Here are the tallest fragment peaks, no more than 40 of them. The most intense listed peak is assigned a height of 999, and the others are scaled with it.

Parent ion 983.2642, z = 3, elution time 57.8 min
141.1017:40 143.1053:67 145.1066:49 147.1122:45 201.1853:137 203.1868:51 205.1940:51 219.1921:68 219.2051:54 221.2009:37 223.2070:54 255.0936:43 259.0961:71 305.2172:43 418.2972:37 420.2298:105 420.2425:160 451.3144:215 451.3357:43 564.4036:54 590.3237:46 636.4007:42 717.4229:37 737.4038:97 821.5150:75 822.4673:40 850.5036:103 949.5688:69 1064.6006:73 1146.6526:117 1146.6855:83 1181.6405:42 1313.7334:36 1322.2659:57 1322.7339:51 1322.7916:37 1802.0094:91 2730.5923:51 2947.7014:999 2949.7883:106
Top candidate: [iTRAQ8plex]-DIGFIVYSIGK[iTRAQ8plex]PLDAWLK[iTRAQ8plex]
Estimated confidence: 0.90
PTMs: an iTRAQ 8-plex tag on the N-terminus, an iTRAQ 8-plex tag on K11 and an iTRAQ 8-plex tag on K18
Calculated mass: 2946.7351 Da
Backbone bonds with an ion: 8 of 17
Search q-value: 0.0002
Protein match: UDP-glucose 6-dehydrogenase (Ahy_A04g017558, A0A445DBF2)
Location: 467-484
Taxon: Arachis hypogaea
Fragment assignments: 451.3144 y1, 420.2425 b1, 850.5036 b5, 737.4038 b4, 1146.6855 y7, 821.5150 y4, 949.5688 b6, 564.4036 y2, 1181.6405 b8-H2O

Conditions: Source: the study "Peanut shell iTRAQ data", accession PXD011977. The sample comes from Arachis hypogaea. The peptides come from proteins digested with trypsin. MS/MS acquired on TripleTOF 5600.